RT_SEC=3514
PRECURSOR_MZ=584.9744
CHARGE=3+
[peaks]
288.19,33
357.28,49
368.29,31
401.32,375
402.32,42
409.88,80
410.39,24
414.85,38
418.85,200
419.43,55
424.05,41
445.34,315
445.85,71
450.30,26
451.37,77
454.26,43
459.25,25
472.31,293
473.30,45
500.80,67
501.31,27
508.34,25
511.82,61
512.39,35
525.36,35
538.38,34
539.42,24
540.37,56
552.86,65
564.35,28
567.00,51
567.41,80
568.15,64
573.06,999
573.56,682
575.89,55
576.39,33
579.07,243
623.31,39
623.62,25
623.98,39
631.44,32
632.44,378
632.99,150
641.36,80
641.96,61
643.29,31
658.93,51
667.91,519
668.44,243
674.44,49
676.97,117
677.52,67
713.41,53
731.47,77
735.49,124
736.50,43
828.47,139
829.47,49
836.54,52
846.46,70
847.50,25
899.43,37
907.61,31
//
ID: [+304.2071]-YGPLTADGTTAPER - firm
PTMs: a TMTpro tag on the N-terminus
Elemental formula: C70[13C]7H122N18[15N]2O26
Theoretical neutral mass: 1751.9015 Da
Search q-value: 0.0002
Residues the ladder does not order: Y1-G2, P3-L4, P12-R14
Fragment matches: 401.32 is y3; 402.32 is y3 13C; 418.85 is b5^2; 459.25 is y9^2; 472.31 is y4; 473.30 is y4 13C; 525.36 is b2; 579.07 is p-H2O^3; 632.44 is b10-H2O^2; 667.91 is b11-H2O^2; 674.44 is y6; 676.97 is b11^2; 731.47 is y7; 735.49 is b4; 736.50 is b4 13C; 828.47 is y8-H2O; 836.54 is b5; 846.46 is y8; 847.50 is y8 13C; 907.61 is b6

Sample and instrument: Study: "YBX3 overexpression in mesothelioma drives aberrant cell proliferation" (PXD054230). The sample was prepared from Homo sapiens. The study examines changes in RNA-binding proteins in malignant pleural mesothelioma using orthogonal organic phase separation (OOPS). Interfaces (RNA-bound proteins) and inputs (total proteome) of three patient-derived mesothelioma cell lines and healthy primary control cells grown under standard conditions were TMT-multiplexed and analysed, with each deposited result covering all cell lines. Sample conditions: material: cultured cells; extract: OOPS interface (RNA-bound proteins); mixed conditions: mesothelioma patient-derived cell lines 7T, 8T, 13T and healthy primary control cells. Digest: trypsin. For these measurements the instrument was Orbitrap Fusion Lumos and fragmentation was done by CID. Fragments were measured at unit resolution, so match them within 0.5 m/z.